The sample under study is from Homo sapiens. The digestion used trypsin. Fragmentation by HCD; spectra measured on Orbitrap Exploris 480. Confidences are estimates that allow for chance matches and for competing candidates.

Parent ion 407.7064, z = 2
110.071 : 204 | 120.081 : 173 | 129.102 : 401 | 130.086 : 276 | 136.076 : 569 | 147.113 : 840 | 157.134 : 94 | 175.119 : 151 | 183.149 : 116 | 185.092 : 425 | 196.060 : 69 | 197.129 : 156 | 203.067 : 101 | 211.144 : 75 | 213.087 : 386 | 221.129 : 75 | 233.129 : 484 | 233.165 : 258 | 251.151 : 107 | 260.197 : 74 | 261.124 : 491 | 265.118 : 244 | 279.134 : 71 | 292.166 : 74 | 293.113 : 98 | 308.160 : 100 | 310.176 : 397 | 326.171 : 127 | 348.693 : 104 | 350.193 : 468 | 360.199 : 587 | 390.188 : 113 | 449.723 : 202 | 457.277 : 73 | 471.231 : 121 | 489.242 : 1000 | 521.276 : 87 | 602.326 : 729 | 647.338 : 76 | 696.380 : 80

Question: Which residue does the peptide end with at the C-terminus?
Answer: R = arginine.

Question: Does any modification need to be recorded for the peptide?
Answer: No, nothing to report.

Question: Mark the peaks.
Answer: y1 (175.119), a2 (185.092), b2 (213.087), b3-H2O (308.160), b3 (326.171), y6 2+ (350.193), y3 (360.199), y4-H2O (471.231), y4 (489.242), y5 (602.326)

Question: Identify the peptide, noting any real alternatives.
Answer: DPLEGQR (prob. 0.99)